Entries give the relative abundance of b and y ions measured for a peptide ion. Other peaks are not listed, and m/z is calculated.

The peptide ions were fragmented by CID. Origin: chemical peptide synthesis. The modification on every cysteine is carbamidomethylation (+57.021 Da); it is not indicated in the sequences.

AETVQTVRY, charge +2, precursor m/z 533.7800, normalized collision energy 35
• (182.081 m/z, 26) <y1>
• (201.087 m/z, 32) <b2>
• (302.135 m/z, 19) <b3>
• (333.682 m/z, 3) <y5++>
• (338.182 m/z, 57) <y2>
• (383.216 m/z, 48) <y6++>
• (401.203 m/z, 27) <b4>
• (433.740 m/z, 32) <y7++>
• (437.251 m/z, 26) <y3>
• (443.243 m/z, 100) <b8++>
• (498.261 m/z, 6) <y8++>
• (529.262 m/z, 1) <b5>
• (538.298 m/z, 35) <y4>

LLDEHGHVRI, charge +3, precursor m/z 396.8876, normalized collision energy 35
• (132.102 m/z, 1) <y1>
• (194.139 m/z, 1) <y3++>
• (227.175 m/z, 10) <b2>
• (262.669 m/z, 1) <y4++>
• (288.203 m/z, 1) <y2>
• (291.180 m/z, 2) <y5++>
• (304.656 m/z, 1) <b5++>
• (333.166 m/z, 1) <b6++>
• (342.202 m/z, 2) <b3>
• (359.709 m/z, 9) <y6++>
• (387.271 m/z, 5) <y3>
• (401.696 m/z, 1) <b7++>
• (424.230 m/z, 5) <y7++>
• (451.230 m/z, 1) <b8++>
• (471.245 m/z, 1) <b4>
• (481.744 m/z, 100) <y8++>
• (524.330 m/z, 1) <y4>
• (529.281 m/z, 2) <b9++>
• (538.286 m/z, 41) <y9++>
• (581.352 m/z, 1) <y5>
• (608.304 m/z, 1) <b5>
• (665.325 m/z, 1) <b6>
• (718.411 m/z, 1) <y6>
• (847.453 m/z, 1) <y7>

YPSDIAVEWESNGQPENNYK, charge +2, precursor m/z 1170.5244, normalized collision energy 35
• (348.155 m/z, 1) <b3>
• (424.219 m/z, 2) <y3>
• (463.182 m/z, 7) <b4>
• (538.262 m/z, 10) <y4>
• (576.266 m/z, 6) <b5>
• (647.304 m/z, 6) <b6>
• (667.305 m/z, 3) <y5>
• (746.372 m/z, 16) <b7>
• (764.357 m/z, 100) <y6>
• (847.376 m/z, 3) <y14++>
• (875.415 m/z, 25) <b8>
• (892.416 m/z, 3) <y7>
• (949.437 m/z, 39) <y8>
• (1040.466 m/z, 1) <y18++>
• (1061.494 m/z, 8) <b9>
• (1063.480 m/z, 10) <y9>
• (1088.993 m/z, 4) <y19++>
• (1150.512 m/z, 15) <y10>
• (1190.536 m/z, 10) <b10>
• (1277.568 m/z, 7) <b11>
• (1279.555 m/z, 21) <y11>
• (1391.611 m/z, 5) <b12>
• (1448.633 m/z, 12) <b13>
• (1465.634 m/z, 25) <y12>
• (1576.691 m/z, 35) <b14>
• (1594.677 m/z, 24) <y13>
• (1693.745 m/z, 11) <y14>
• (1764.782 m/z, 11) <y15>
• (1802.787 m/z, 2) <b16>
• (1877.866 m/z, 3) <y16>
• (1916.830 m/z, 2) <b17>

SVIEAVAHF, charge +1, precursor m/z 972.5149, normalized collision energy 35
• (300.192 m/z, 1) <b3>
• (303.145 m/z, 16) <y2>
• (374.182 m/z, 14) <y3>
• (429.234 m/z, 1) <b4>
• (473.251 m/z, 7) <y4>
• (500.271 m/z, 8) <b5>
• (544.288 m/z, 13) <y5>
• (599.340 m/z, 16) <b6>
• (670.377 m/z, 27) <b7>
• (673.330 m/z, 6) <y6>
• (786.414 m/z, 5) <y7>
• (807.436 m/z, 100) <b8>

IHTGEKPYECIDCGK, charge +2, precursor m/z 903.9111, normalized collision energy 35
• (251.150 m/z, 1) <b2>
• (352.198 m/z, 5) <b3>
• (364.165 m/z, 26) <y3>
• (382.208 m/z, 1) <b7++>
• (409.219 m/z, 1) <b4>
• (463.740 m/z, 1) <b8++>
• (479.192 m/z, 10) <y4>
• (528.261 m/z, 1) <b9++>
• (538.262 m/z, 16) <b5>
• (571.236 m/z, 1) <y9++>
• (592.276 m/z, 4) <y5>
• (608.277 m/z, 1) <b10++>
• (635.284 m/z, 2) <y10++>
• (664.819 m/z, 1) <b11++>
• (666.357 m/z, 20) <b6>
• (699.805 m/z, 1) <y11++>
• (722.332 m/z, 4) <b12++>
• (728.316 m/z, 2) <y12++>
• (752.307 m/z, 17) <y6>
• (763.410 m/z, 1) <b7>
• (778.840 m/z, 40) <y13++>
• (802.348 m/z, 5) <b13++>
• (830.858 m/z, 12) <b14++>
• (847.369 m/z, 31) <y14++>
• (881.349 m/z, 12) <y7>
• (926.473 m/z, 4) <b8>
• (1044.412 m/z, 4) <y8>
• (1055.516 m/z, 13) <b9>
• (1141.465 m/z, 100) <y9>
• (1215.546 m/z, 4) <b10>
• (1269.560 m/z, 22) <y10>
• (1328.630 m/z, 12) <b11>
• (1398.603 m/z, 2) <y11>
• (1443.657 m/z, 35) <b12>
• (1455.624 m/z, 22) <y12>
• (1556.672 m/z, 23) <y13>
• (1603.688 m/z, 2) <b13>
• (1660.709 m/z, 1) <b14>

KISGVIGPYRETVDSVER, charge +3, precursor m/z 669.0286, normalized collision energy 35
• (202.119 m/z, 1) <y3++>
• (242.186 m/z, 1) <b2>
• (243.158 m/z, 1) <b5++>
• (303.148 m/z, 1) <y5++>
• (304.162 m/z, 1) <y2>
• (328.211 m/z, 1) <b7++>
• (329.218 m/z, 1) <b3>
• (376.737 m/z, 1) <b8++>
• (386.240 m/z, 1) <b4>
• (403.206 m/z, 1) <y7++>
• (403.230 m/z, 1) <y3>
• (458.269 m/z, 1) <b9++>
• (485.308 m/z, 2) <b5>
• (490.262 m/z, 14) <y4>
• (545.778 m/z, 1) <y9++>
• (598.392 m/z, 3) <b6>
• (600.840 m/z, 1) <b11++>
• (605.289 m/z, 2) <y5>
• (651.364 m/z, 3) <b12++>
• (655.414 m/z, 2) <b7>
• (675.836 m/z, 2) <y11++>
• (700.898 m/z, 1) <b13++>
• (704.347 m/z, 12) <y12++>
• (704.357 m/z, 12) <y6>
• (752.466 m/z, 1) <b8>
• (758.412 m/z, 11) <b14++>
• (760.889 m/z, 21) <y13++>
• (801.928 m/z, 1) <b15++>
• (805.405 m/z, 1) <y7>
• (810.423 m/z, 4) <y14++>
• (838.934 m/z, 12) <y15++>
• (851.462 m/z, 1) <b16++>
• (882.450 m/z, 100) <y16++>
• (915.530 m/z, 1) <b9>
• (934.448 m/z, 1) <y8>
• (938.992 m/z, 60) <y17++>
• (1071.631 m/z, 1) <b10>
• (1090.549 m/z, 1) <y9>
• (1200.674 m/z, 1) <b11>
• (1253.612 m/z, 1) <y10>
• (1400.790 m/z, 1) <b13>
• (1407.686 m/z, 1) <y12>
• (1515.817 m/z, 1) <b14>

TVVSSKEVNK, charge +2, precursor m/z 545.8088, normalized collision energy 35
• (201.123 m/z, 23) <b2>
• (261.156 m/z, 6) <y2>
• (300.192 m/z, 5) <b3>
• (309.184 m/z, 1) <y5++>
• (352.701 m/z, 4) <y6++>
• (360.224 m/z, 6) <y3>
• (366.200 m/z, 1) <b7++>
• (387.224 m/z, 6) <b4>
• (396.217 m/z, 7) <y7++>
• (415.735 m/z, 4) <b8++>
• (445.751 m/z, 100) <y8++>
• (472.756 m/z, 7) <b9++>
• (474.256 m/z, 4) <b5>
• (489.267 m/z, 8) <y4>
• (495.285 m/z, 4) <y9++>
• (602.351 m/z, 3) <b6>
• (617.362 m/z, 7) <y5>
• (704.394 m/z, 14) <y6>
• (731.393 m/z, 7) <b7>
• (791.426 m/z, 33) <y7>
• (830.462 m/z, 5) <b8>
• (890.494 m/z, 34) <y8>
• (944.505 m/z, 10) <b9>

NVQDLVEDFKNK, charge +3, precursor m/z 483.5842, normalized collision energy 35
• (147.113 m/z, 1) <y1>
• (195.129 m/z, 1) <y3++>
• (214.119 m/z, 7) <b2>
• (261.156 m/z, 1) <y2>
• (268.663 m/z, 1) <y4++>
• (326.177 m/z, 1) <y5++>
• (342.177 m/z, 1) <b3>
• (389.251 m/z, 1) <y3>
• (390.698 m/z, 2) <y6++>
• (440.232 m/z, 2) <y7++>
• (457.204 m/z, 1) <b4>
• (496.774 m/z, 1) <y8++>
• (536.319 m/z, 1) <y4>
• (554.288 m/z, 11) <y9++>
• (570.288 m/z, 1) <b5>
• (594.798 m/z, 1) <b10++>
• (618.317 m/z, 100) <y10++>
• (651.346 m/z, 1) <y5>
• (667.851 m/z, 6) <y11++>
• (669.357 m/z, 1) <b6>
• (780.389 m/z, 1) <y6>
• (798.399 m/z, 1) <b7>
• (879.457 m/z, 1) <y7>
• (913.426 m/z, 1) <b8>
• (992.541 m/z, 1) <y8>
• (1060.495 m/z, 1) <b9>
• (1188.589 m/z, 1) <b10>

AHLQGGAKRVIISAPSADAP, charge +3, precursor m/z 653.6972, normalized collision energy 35
• (187.108 m/z, 1) <y2>
• (209.103 m/z, 1) <b2>
• (254.137 m/z, 1) <b5++>
• (302.135 m/z, 1) <y3>
• (318.167 m/z, 1) <b7++>
• (322.187 m/z, 1) <b3>
• (373.172 m/z, 1) <y4>
• (382.214 m/z, 1) <b8++>
• (450.246 m/z, 1) <b4>
• (460.204 m/z, 1) <y5>
• (460.265 m/z, 1) <b9++>
• (507.267 m/z, 1) <b5>
• (509.799 m/z, 1) <b10++>
• (557.257 m/z, 1) <y6>
• (564.289 m/z, 1) <b6>
• (566.341 m/z, 1) <b11++>
• (598.835 m/z, 1) <y12++>
• (622.883 m/z, 2) <b12++>
• (628.294 m/z, 1) <y7>
• (635.326 m/z, 1) <b7>
• (666.399 m/z, 1) <b13++>
• (698.401 m/z, 1) <y14++>
• (701.917 m/z, 5) <b14++>
• (715.326 m/z, 1) <y8>
• (726.912 m/z, 1) <y15++>
• (750.444 m/z, 2) <b15++>
• (755.423 m/z, 1) <y16++>
• (763.421 m/z, 1) <b8>
• (793.960 m/z, 2) <b16++>
• (819.452 m/z, 1) <y17++>
• (828.410 m/z, 1) <y9>
• (829.478 m/z, 3) <b17++>
• (875.994 m/z, 1) <y18++>
• (886.992 m/z, 18) <b18++>
• (919.522 m/z, 1) <b9>
• (922.510 m/z, 100) <b19++>
• (941.494 m/z, 1) <y10>
• (944.524 m/z, 1) <y19++>
• (1018.590 m/z, 1) <b10>
• (1040.562 m/z, 1) <y11>
• (1131.675 m/z, 1) <b11>
• (1196.663 m/z, 1) <y12>
• (1244.759 m/z, 1) <b12>
• (1395.795 m/z, 1) <y14>
• (1402.828 m/z, 1) <b14>

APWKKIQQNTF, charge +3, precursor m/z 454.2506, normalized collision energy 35
• (166.086 m/z, 20) <y1>
• (169.097 m/z, 1) <b2>
• (242.139 m/z, 1) <b4++>
• (267.134 m/z, 3) <y2>
• (306.187 m/z, 1) <b5++>
• (355.176 m/z, 1) <b3>
• (362.729 m/z, 1) <b6++>
• (426.758 m/z, 3) <b7++>
• (483.271 m/z, 1) <b4>
• (490.787 m/z, 2) <b8++>
• (509.235 m/z, 1) <y4>
• (547.809 m/z, 19) <b9++>
• (596.827 m/z, 6) <y9++>
• (598.333 m/z, 100) <b10++>
• (611.366 m/z, 1) <b5>
• (637.294 m/z, 1) <y5>
• (645.354 m/z, 2) <y10++>
• (724.450 m/z, 1) <b6>
• (852.509 m/z, 1) <b7>
• (1094.611 m/z, 1) <b9>

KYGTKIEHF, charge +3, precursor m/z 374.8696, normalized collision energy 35
• (146.586 m/z, 1) <b2++>
• (152.076 m/z, 1) <y2++>
• (166.086 m/z, 15) <y1>
• (175.097 m/z, 1) <b3++>
• (216.598 m/z, 1) <y3++>
• (225.621 m/z, 1) <b4++>
• (289.668 m/z, 1) <b5++>
• (292.166 m/z, 1) <b2>
• (303.145 m/z, 4) <y2>
• (346.211 m/z, 1) <b6++>
• (349.187 m/z, 1) <b3>
• (387.711 m/z, 1) <y6++>
• (410.732 m/z, 1) <b7++>
• (416.222 m/z, 23) <y7++>
• (432.188 m/z, 10) <y3>
• (450.235 m/z, 2) <b4>
• (479.261 m/z, 22) <b8++>
• (497.753 m/z, 100) <y8++>
• (545.272 m/z, 12) <y4>
• (578.330 m/z, 3) <b5>
• (673.367 m/z, 1) <y5>
• (691.414 m/z, 1) <b6>
• (774.414 m/z, 1) <y6>
• (820.456 m/z, 1) <b7>
• (831.436 m/z, 1) <y7>

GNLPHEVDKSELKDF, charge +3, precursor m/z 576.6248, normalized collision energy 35
• (166.086 m/z, 1) <y1>
• (172.072 m/z, 7) <b2>
• (205.108 m/z, 1) <y3++>
• (260.137 m/z, 1) <b5++>
• (261.650 m/z, 1) <y4++>
• (281.113 m/z, 3) <y2>
• (285.156 m/z, 6) <b3>
• (324.659 m/z, 1) <b6++>
• (326.171 m/z, 1) <y5++>
• (369.687 m/z, 2) <y6++>
• (374.193 m/z, 1) <b7++>
• (382.208 m/z, 1) <b4>
• (409.208 m/z, 3) <y3>
• (433.735 m/z, 7) <y7++>
• (491.248 m/z, 4) <y8++>
• (495.754 m/z, 2) <b9++>
• (522.292 m/z, 18) <y4>
• (539.270 m/z, 2) <b10++>
• (540.782 m/z, 3) <y9++>
• (603.791 m/z, 4) <b11++>
• (648.310 m/z, 3) <b6>
• (651.335 m/z, 4) <y5>
• (660.333 m/z, 3) <b12++>
• (673.833 m/z, 7) <y11++>
• (722.359 m/z, 100) <y12++>
• (724.381 m/z, 12) <b13++>
• (738.367 m/z, 9) <y6>
• (747.378 m/z, 3) <b7>
• (778.901 m/z, 18) <y13++>
• (781.894 m/z, 8) <b14++>
• (835.923 m/z, 1) <y14++>
• (862.405 m/z, 6) <b8>
• (866.462 m/z, 3) <y7>
• (981.489 m/z, 1) <y8>
• (990.500 m/z, 2) <b9>
• (1077.532 m/z, 1) <b10>
• (1080.557 m/z, 1) <y9>
• (1206.575 m/z, 1) <b11>
• (1209.600 m/z, 2) <y10>
• (1319.659 m/z, 1) <b12>
• (1346.659 m/z, 1) <y11>